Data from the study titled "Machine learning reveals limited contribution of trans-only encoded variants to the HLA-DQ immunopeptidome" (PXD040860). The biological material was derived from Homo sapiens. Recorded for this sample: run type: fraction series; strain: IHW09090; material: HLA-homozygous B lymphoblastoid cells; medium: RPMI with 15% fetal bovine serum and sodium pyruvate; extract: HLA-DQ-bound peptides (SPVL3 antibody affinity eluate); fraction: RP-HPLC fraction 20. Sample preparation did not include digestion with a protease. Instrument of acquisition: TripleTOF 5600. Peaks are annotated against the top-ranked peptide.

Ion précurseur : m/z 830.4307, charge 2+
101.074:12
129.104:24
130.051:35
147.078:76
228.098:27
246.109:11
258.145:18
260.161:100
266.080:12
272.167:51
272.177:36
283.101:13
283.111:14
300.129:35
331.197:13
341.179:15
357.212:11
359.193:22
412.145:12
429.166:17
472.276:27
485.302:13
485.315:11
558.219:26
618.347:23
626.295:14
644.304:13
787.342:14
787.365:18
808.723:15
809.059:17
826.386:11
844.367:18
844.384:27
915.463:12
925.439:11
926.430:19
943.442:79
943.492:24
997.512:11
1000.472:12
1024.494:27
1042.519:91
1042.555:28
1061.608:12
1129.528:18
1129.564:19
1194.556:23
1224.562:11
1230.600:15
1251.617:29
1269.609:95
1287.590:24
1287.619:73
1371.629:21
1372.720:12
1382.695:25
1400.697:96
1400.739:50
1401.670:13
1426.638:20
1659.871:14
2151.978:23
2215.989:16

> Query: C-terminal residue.
Glutamine, i.e. Q.

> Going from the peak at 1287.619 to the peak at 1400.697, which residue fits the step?
Spacing 113.078 -> leucine or isoleucine (L/I), residue mass 113.084.

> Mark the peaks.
{"y1-NH3": 130.051, "y1": 147.078, "internal STG-H2O": 228.098, "internal STG": 246.109, "internal EK": 258.145, "y2": 260.161, "internal STGL": 359.193, "y6": 618.347, "b13 2+": 644.304, "b7": 787.365, "b8": 844.384, "b9-H2O": 925.439, "b9-NH3": 926.430, "b9": 943.442, "b10-H2O": 1024.494, "b10": 1042.519, "b11": 1129.564, "b12": 1230.600, "b13-H2O": 1269.609, "b13": 1287.619, "b14-H2O": 1382.695, "b14": 1400.697}

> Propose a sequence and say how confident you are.
#1 NSQEEKAGVVSTGLIQ, probability 0.99

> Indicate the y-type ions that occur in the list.
y1, y2 and y6.

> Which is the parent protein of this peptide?
HLA class II histocompatibility antigen, DR beta 5 chain (HLA-DRB5, Q30154), residues 163 to 178.

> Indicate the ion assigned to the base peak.
The peak at m/z 260.161 belongs to y2, i.e. the last 2 residues (IQ), charge 1+.

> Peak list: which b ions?
b7, b8, b9, b10, b11, b12, b13 and b14.